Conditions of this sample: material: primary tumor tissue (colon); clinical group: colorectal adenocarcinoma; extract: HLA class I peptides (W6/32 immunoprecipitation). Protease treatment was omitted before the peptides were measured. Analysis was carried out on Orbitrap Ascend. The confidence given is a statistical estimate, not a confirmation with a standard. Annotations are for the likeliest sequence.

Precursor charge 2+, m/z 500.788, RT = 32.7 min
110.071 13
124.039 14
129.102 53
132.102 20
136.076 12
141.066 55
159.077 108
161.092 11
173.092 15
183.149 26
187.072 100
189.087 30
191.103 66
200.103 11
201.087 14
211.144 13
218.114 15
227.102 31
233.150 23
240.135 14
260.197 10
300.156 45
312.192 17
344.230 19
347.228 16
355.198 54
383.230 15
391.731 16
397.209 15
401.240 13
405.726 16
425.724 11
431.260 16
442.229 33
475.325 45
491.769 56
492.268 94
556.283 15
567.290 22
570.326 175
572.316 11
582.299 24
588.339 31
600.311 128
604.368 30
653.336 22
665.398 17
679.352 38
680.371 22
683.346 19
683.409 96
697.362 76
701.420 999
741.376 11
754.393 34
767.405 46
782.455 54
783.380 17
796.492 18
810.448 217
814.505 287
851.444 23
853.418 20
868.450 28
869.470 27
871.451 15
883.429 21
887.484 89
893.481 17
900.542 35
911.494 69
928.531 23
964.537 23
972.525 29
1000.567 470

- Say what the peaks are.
  y1 (132.102), y2 (260.197), y3 (347.228), y4 (475.325), y5 (604.368), y6 (701.420), y7 (814.505), b2 (187.072), b3 (300.156), b4 (397.209), b7 (741.376), b8 (869.470), y6-H2O (683.409), y7-H2O (796.492), a2 (159.077), prec (1000.567), LP-CO internal (183.149), LP internal (211.144), PE internal (227.102), KSK internal (344.230), PEK internal (355.198), PEKS internal (442.229), PEKSK internal (570.326)

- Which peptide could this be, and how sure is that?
  GELPEKSKL
Confidence: very high, 99%

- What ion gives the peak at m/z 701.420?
  Assignment for m/z 701.420: y6, i.e. the last 6 residues (PEKSKL), charge 1+.